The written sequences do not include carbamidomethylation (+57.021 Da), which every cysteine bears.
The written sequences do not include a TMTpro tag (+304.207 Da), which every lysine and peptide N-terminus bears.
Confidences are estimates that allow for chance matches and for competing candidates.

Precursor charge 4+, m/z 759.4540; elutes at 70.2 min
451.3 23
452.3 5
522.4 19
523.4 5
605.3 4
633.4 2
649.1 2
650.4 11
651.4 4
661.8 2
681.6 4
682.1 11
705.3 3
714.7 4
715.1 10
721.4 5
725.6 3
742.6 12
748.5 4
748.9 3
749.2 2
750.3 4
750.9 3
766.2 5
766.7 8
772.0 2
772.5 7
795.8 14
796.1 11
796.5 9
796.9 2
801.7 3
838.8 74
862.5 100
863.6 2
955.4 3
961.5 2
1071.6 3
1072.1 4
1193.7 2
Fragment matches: y_1 +K (451.3), y_2 +A (522.4), y_3 +Q (650.4), y_4 +A (721.4), b_13^3 (682.1), b_14^2 +V (1071.6), b_14^3 (715.1), b_17^3 +TAA (795.8), b_18^3 +Q (838.8), b_19^3 +A (862.5), y_3-17 (633.4), b_15-18^3 (742.6), y_1 M+1 (452.3), y_2 M+1 (523.4), y_3 M+1 (651.4)
Match: QKYPHLQVIGGNVVTAAQAK
Assignment confidence: very high
Chemical formula: C119[13C]21H231N31[15N]6O36
Theoretical neutral mass: 3033.7909 Da
Error: -1.3 ppm
Source protein: Inosine-5'-monophosphate dehydrogenase 1 (IMPDH1, P20839)
Position in protein: 292-311
Species: Homo sapiens
Observed mass: 3033.787 Da
Stretches of unproven order: Q1-V13, T15-A16

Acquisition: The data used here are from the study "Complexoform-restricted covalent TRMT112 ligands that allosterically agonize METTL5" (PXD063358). This one is from Homo sapiens. Conditions of this sample: strain: Ramos; material: cells; extract: streptavidin enrichment of probe-labelled proteins (protein-directed ABPP); method: TMT multiplex, MS3, Orbitrap; multiplexed conditions: DMSO or competitors FWG-1A, FWG-1B, FWG-2A, FWG-2B (50 µM, 3 h) followed by alkyne probes FWG-3A, FWG-3B, FWG-4A, FWG-4B (10 µM, 1 h); fraction: 01. Protease for the digest: trypsin. Fragmentation was carried out by CID. Fragment masses are of low resolution, good to about 0.5 m/z.